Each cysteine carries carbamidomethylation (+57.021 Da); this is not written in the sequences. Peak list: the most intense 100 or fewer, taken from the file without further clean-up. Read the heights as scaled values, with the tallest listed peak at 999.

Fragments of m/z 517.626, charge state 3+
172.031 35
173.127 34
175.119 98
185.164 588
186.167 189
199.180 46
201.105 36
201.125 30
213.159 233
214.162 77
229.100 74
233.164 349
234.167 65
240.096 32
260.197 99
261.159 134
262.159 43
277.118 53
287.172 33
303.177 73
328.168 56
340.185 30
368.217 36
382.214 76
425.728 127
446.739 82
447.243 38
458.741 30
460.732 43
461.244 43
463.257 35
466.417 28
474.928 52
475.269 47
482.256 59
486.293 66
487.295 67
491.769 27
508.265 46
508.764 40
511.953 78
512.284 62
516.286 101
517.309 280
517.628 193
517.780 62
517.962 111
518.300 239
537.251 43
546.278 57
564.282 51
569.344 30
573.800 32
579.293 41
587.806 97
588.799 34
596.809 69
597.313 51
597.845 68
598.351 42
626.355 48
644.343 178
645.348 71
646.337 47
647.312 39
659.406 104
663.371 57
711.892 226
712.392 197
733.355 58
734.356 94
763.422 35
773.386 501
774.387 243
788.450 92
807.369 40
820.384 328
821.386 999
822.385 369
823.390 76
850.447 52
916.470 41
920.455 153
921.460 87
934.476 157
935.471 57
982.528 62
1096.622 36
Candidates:
* KPMVLGHEAAGTVIK | confident, 99%
Modified residues: none | Chemical formula: C69H119N19O19S | Calculated mass: 1549.8650 Da | Explained intensity: 23% | Neutral mass: 1549.856 Da | Order not shown by the fragments: V4-L5, A10-G11, I14-K15
Annotated peaks: 260.20 y2, 659.41 y7, 788.45 y8, 463.26 y9++, 982.53 y10, 491.77 y10++, 597.85 y12++, 663.37 y13++, 711.89 y14++, 474.93 y14+++, 569.34 b5, 763.42 b7, 382.21 b7++, 446.74 b8++, 482.26 b9++, 546.28 b11++, 596.81 b12++, 646.34 b13++, 587.81 b12-H2O++, 511.95 parent-NH3+++, 517.63 parent+++, 328.17 internal-PMV, 447.24 b8++ 13C, 512.28 parent-NH3+++ 13C, 517.96 parent+++ 13C, 597.31 b12++ 13C, 598.35 y12++ 13C, 712.39 y14++ 13C

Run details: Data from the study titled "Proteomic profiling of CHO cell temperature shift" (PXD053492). The sample was taken from Cricetulus griseus. The sample: strain: CHO-K1 (monoclonal antibody producing); material: cells; medium: SFM-II; treatment: temperature shift to 31 °C. Cleaved with trypsin. Instrument = Orbitrap Eclipse; fragmentation = HCD.